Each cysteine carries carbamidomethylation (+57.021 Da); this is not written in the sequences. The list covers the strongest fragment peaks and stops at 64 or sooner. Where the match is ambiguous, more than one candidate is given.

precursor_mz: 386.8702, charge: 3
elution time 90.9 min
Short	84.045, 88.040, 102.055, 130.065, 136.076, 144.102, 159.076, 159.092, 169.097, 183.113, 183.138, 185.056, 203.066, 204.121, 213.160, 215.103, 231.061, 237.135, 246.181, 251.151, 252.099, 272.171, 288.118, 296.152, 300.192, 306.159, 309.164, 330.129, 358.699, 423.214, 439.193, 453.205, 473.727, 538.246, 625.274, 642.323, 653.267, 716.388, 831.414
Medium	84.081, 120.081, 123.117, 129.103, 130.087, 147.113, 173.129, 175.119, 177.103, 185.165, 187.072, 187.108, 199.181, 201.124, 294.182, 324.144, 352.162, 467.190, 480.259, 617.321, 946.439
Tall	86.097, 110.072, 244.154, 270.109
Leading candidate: IVDDVHWFK
Chance of being right: 0.99
Close rivals: none
Chemical formula: C56H79N13O14; Matched intensity: 59%; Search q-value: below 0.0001
Ions assigned:
- imm K-NH3, 84.081
- imm L/I, 86.097
- imm D, 88.040
- imm H, 110.072
- imm F, 120.081
- y1-H2O, 129.103
- y1-NH3, 130.087
- y1, 147.113
- imm W, 159.092
- a2, 185.165
- int(VD-CO), 187.108
- int(DD-CO), 203.066
- b2, 213.160
- int(VD), 215.103
- int(DD), 231.061
- int(VH), 237.135
- y2, 294.182
- int(HW-CO), 296.152
- a3, 300.192
- y4^2, 309.164
- int(HW), 324.144
- int(VDD), 330.129
- int(DVH), 352.162
- y5^2, 358.699
- int(VHW), 423.214
- int(DDVH), 467.190
- y7^2, 473.727
- y3, 480.259
- y4, 617.321
- y5, 716.388
- y6, 831.414
- y7, 946.439

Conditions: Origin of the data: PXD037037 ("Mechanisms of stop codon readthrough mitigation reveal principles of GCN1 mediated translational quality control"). Species in the dataset: Caenorhabditis elegans and Homo sapiens. Proteins were digested with trypsin. The mass spectrometer used was Q Exactive HF, with HCD as the fragmentation method.